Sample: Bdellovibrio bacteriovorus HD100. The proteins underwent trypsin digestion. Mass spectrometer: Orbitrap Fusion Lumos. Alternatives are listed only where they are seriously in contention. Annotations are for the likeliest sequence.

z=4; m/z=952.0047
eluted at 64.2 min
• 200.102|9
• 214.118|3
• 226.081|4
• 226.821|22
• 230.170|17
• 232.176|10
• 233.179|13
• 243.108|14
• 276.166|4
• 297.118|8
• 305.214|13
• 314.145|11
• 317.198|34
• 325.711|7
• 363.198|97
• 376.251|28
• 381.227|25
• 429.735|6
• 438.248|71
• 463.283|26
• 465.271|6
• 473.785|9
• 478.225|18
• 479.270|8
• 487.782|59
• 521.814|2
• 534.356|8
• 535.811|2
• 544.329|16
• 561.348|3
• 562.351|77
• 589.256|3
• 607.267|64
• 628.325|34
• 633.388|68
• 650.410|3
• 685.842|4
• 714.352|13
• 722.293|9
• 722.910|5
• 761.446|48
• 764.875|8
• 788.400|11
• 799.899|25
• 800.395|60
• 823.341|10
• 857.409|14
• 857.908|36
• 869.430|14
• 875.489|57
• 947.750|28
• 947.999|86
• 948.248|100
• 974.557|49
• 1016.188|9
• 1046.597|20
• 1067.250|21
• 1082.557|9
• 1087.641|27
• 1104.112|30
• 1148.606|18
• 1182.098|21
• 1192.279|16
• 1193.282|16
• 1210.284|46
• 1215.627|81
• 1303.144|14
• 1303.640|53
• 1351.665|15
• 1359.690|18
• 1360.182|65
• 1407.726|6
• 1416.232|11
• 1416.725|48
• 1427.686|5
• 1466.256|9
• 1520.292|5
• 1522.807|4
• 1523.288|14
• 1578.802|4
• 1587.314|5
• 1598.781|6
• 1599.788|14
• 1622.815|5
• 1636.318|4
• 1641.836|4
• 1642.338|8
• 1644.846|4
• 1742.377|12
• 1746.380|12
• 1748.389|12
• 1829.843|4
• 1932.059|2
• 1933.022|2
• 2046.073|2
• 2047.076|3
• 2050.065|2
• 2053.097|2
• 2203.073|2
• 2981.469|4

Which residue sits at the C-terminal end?
It is arginine (R).

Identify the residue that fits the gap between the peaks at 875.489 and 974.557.
A gap of 99.068 fits valine (V), residue mass 99.068.

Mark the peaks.
mz,ion
276.166,y2
363.198,y3
478.225,y4
607.267,y5
722.293,y6
823.341,y7
628.325,y8++
1598.781,y12
799.899,y12++
857.409,y13++
1303.144,y18++
1359.690,y19++
1416.232,y20++
376.251,b1
463.283,b2
562.351,b3
633.388,b4
761.446,b5
875.489,b6
974.557,b7
1087.641,b8
1046.597,b14++
1104.112,b15++
589.256,y5-H2O
1351.665,y9-H2O
1407.726,y20-NH3++
534.356,a3
947.750,precursor-NH3++++
314.145,int(AQN)
305.214,intact tag
947.999,precursor-NH3++++ isotope
948.248,precursor-NH3++++ 2nd isotope

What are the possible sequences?
[TMTpro]-ASVAQNVILNETK[TMTpro]DDATGNK[TMTpro]TDEDSTR (confidence 99%)

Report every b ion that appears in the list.
b1, b2, b3, b4, b5, b6, b7, b8, b14 and b15.

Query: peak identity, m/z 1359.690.
You are looking at y19++ at m/z 1359.690, which corresponds to the last 19 residues (LNETKDDATGNKTDEDSTR), charge 2+.